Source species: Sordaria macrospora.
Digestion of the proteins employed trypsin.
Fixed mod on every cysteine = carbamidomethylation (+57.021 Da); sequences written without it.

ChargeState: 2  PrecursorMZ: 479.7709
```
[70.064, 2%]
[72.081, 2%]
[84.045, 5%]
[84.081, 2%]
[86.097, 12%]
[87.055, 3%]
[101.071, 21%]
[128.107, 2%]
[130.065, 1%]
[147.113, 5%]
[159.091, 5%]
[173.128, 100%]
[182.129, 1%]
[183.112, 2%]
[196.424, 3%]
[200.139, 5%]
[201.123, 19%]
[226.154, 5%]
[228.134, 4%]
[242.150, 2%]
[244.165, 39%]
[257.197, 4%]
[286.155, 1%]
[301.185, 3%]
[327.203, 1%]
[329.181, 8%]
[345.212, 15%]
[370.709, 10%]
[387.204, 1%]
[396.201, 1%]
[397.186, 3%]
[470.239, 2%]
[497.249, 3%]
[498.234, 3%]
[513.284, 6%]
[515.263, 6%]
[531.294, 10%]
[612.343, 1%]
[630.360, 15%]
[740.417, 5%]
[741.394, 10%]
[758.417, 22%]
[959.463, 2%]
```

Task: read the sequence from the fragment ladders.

Converting the precursor at m/z 479.7709 (2+) to neutral mass gives 957.527 Da.

y series read C-terminus first; origin at water plus a proton (19.018):
y1 147.113: +128.095 = K
y2 244.165: +97.052 = P
y3 345.212: +101.047 = T
y4 531.294: +186.082 = W
y5 630.360: +99.066 = V
y6 758.417: +128.057 = Q
The gap from the last y ion to the whole peptide (MH+) is 200.12, which corresponds to a gap consistent with L/I + S, or T + V

b ladder, starting at 1.007 for a proton, read from the N-terminus:
b2 201.123: +200.116 = a gap consistent with L/I + S, or T + V
b3 329.181: +128.058 = Q

That gives (200.116 Da)QVWTPK; these steps do not settle the rest.

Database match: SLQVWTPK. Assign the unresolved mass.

SL weighs 200.116, for the gap of 200.116.
Its calculated mass is 957.528 Da, and the precursor gives 957.527.

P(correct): 99%
Fragment annotation:
y1 +K	147.113
y2 +P	244.165
y3 +T	345.212
y4 +W	531.294
y5 +V	630.360
y6 +Q	758.417
b2 +SL	201.123
b3 +Q	329.181
y2-18	226.154
y3-18	327.203
y4-18	513.284
y6-17	741.394
y6-18^2	370.709
b2-18	183.112
a2	173.128
a3	301.185
internal QV-28	200.139
internal QV	228.134
internal LQ	242.150
internal VW	286.155
internal VWT	387.204
internal QVWT	515.263
immonium P	70.064
immonium V	72.081
immonium Q-17	84.045
immonium K-17	84.081
immonium L/I	86.097
immonium Q	101.071
immonium W	159.091